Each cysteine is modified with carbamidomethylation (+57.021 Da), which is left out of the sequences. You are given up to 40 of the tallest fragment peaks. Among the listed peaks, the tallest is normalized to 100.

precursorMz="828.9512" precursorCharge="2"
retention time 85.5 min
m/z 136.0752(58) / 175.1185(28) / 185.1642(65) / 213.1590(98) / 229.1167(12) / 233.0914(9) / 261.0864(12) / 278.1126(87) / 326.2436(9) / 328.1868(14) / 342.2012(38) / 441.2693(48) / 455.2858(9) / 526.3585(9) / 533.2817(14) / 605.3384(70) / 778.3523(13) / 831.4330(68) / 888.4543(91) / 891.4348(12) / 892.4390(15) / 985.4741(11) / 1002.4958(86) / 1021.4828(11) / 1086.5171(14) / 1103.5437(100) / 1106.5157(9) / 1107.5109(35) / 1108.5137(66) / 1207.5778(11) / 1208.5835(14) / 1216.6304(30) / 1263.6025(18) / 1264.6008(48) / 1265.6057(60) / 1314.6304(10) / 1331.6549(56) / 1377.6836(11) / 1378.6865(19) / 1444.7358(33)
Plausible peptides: {"VLLDLTNGPEPSFVR": 0.99}
PTMs: none
Chemical formula: C75H121N19O23
Precursor mass error: -0.3 ppm
Cleavages seen: 9 of 14
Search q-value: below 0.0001
Taxon: Marchantia polymorpha
Measured neutral mass: 1655.888 Da
Residues the ladder does not order: V1-L2, P9-E10, P11-V14
Explained peaks: y10 (1103.54); b2 (213.16); y8 (888.45); y9 (1002.50); y5 (605.34); y7 (831.43); a2 (185.16); y12 (1331.65); b4 (441.27); int LLD (342.20); y13 (1444.74); y11 (1216.63); y1 (175.12); y10-NH3 (1086.52); int LD (229.12); y9-NH3 (985.47); y12-NH3 (1314.63); b3 (326.24); int LLDL (455.29)

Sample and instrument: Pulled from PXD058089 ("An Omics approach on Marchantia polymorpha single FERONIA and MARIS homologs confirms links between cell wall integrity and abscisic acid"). Taxonomy: Marchantia polymorpha. Conditions of this sample: run type: fraction series; material: thallus with rhizoids; pooled conditions: Tak-1, Tak-2, Mpfer-1, Mpmri-1; extract: strong cation exchange fractionation; fraction: SCX fraction 8. Enzymatic digestion was performed using trypsin. Fragmentation: HCD; instrument: Q Exactive Plus.